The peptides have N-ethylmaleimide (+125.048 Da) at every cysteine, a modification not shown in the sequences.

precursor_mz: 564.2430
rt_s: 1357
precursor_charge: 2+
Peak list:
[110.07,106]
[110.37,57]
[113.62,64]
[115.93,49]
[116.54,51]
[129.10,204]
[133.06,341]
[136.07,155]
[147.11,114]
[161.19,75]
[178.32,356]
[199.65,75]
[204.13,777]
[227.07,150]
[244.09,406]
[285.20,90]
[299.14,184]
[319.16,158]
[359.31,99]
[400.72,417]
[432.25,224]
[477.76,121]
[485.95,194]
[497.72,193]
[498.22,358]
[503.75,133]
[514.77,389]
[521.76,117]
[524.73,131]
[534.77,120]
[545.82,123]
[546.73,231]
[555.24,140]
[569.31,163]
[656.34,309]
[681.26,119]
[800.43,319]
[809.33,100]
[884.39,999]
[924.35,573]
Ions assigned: {"147.11": "y1", "204.13": "y2", "319.16": "y3", "432.25": "y4", "569.31": "y5", "656.34": "y6", "884.39": "y7", "244.09": "b2", "809.33": "b6", "924.35": "b7", "129.10": "y1-H2O", "497.72": "y8-H2O++", "498.22": "y8-NH3++", "227.07": "b2-NH3", "555.24": "p-H2O++", "110.07": "imm(H)"}
Suggested sequence: DQCSHLDGK
Match probability: 99%
Modifications: only the fixed ones
Mass error: +0.1 ppm
Matched intensity: 55%
Cleavages seen: 7 of 8
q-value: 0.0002
Measured neutral mass: 1126.471 Da
Order taken from the database: D1-Q2

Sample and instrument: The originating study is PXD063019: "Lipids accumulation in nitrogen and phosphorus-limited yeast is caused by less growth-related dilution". The study's record names Yarrowia lipolytica and Rhodotorula toruloides. Sample conditions: strain: IFO0880; material: cells; method: label-free data-dependent acquisition, Orbitrap Fusion Lumos. Digested with trypsin. The fragments were produced by HCD.